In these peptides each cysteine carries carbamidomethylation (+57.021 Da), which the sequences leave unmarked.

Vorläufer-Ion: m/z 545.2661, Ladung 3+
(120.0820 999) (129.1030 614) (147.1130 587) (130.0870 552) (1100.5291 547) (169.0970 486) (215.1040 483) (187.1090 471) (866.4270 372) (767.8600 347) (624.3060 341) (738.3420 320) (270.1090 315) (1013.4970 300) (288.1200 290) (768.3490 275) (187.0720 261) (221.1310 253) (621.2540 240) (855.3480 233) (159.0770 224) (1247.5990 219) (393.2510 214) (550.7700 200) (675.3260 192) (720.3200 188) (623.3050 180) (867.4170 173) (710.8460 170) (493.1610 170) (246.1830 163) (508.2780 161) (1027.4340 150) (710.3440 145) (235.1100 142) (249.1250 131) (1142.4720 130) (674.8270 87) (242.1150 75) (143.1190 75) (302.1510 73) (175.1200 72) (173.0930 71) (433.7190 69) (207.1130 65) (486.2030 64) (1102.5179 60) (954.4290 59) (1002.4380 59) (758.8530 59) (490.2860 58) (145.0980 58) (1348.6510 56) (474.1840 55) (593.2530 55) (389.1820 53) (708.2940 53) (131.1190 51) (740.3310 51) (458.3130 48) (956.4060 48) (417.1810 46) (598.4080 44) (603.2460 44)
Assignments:
147.1130 y1
246.1830 y2
393.2510 y3
508.2780 y4
623.3050 y5
738.3420 y6
866.4270 y7
433.7190 y7(2+)
1013.4970 y8
1100.5291 y9
550.7700 y9(2+)
1247.5990 y10
624.3060 y10(2+)
1348.6510 y11
674.8270 y11(2+)
710.3440 y12(2+)
767.8600 y13(2+)
215.1040 b2
768.3490 b7
129.1030 y1-H2O
130.0870 y1-NH3
720.3200 y6-H2O
758.8530 y13-H2O(2+)
187.1090 a2
145.0980 AT-CO internal
159.0770 DA-CO internal
173.0930 AT internal
187.0720 DA internal
207.1130 FS-CO internal
221.1310 TF-CO internal
235.1100 FS internal
249.1250 TF internal
270.1090 DAT-H2O internal
288.1200 DAT internal
474.1840 KDDD internal
493.1610 DDDF internal
120.0820 imm F
710.8460 y12(2+)+i
Sequence: VDATFSFKDDDFVK
Match confidence: confident
Modifications: none; Calculated monoisotopic mass: 1632.7672 Da; Mass error: +5.7 ppm; Matched intensity: 79%; Bond coverage: 13 of 13; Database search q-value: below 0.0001; Protein match: Sterol carrier protein 2 (SCP2, Q9FMN0); Position in protein: 70-83; Taxon: Arabidopsis thaliana; Order taken from the database: none

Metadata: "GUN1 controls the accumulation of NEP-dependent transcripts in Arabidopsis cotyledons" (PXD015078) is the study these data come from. The sample analysed here came from Arabidopsis thaliana. Protein digestion was performed with trypsin. Spectra from Q Exactive.